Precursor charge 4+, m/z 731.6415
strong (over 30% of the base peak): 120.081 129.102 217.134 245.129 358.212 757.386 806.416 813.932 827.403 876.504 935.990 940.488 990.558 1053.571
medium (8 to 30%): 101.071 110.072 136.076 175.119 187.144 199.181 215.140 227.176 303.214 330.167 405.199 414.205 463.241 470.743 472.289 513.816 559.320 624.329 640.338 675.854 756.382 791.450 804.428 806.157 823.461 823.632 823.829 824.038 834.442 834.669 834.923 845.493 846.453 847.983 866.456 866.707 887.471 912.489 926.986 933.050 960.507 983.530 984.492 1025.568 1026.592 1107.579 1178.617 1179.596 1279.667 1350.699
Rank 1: DGARPTGTAILPFLYATAFDTGKSPVTR (near certain)
Calculated monoisotopic mass: 2922.5240 Da | Error: +4.4 ppm | Bond coverage: 15 of 27 | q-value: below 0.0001 | Protein match: Glycosyl transferase family 51 (Amuc_2122, B2UPQ3) | Organism: Akkermansia muciniphila | Neutral mass: 2922.537 Da | Order taken from the database: D1-A9, T21-K23, P25-T27
Assigned peaks: 120.081 (immonium F), 136.076 (immonium Y), 175.119 (y1), 199.181 (internal-IL-CO), 217.134 (internal-PF-CO), 227.176 (internal-IL), 245.129 (internal-PF), 358.212 (y3-NH3), 405.199 (b9-H2O++), 414.205 (b9++), 470.743 (b10++), 472.289 (y4), 559.320 (y5), 624.329 (y17+++), 640.338 (y12++), 675.854 (y13++), 757.386 (y14++), 813.932 (y15++), 827.403 (b9), 845.493 (y8), 887.471 (y16++), 912.489 (a10), 926.986 (y17-H2O++), 935.990 (y17++), 940.488 (b10), 960.507 (y9), 983.530 (y18-H2O++), 1025.568 (a11), 1053.571 (b11), 1107.579 (y10), 1178.617 (y11), 1279.667 (y12), 1350.699 (y13)

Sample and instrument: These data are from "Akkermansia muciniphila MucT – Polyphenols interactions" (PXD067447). Species of origin: Akkermansia muciniphila ATCC BAA-835. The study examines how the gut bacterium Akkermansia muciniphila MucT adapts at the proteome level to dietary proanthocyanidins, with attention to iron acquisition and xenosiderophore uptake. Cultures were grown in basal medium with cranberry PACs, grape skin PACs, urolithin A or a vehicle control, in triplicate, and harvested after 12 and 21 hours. The sample: strain: MucT (ATCC BAA-835); material: cells; medium: basal medium; treatment: vehicle control; time: 12 h. Digestion was done with trypsin. The mass spectrometer used was Orbitrap Exploris 480, with HCD as the fragmentation method.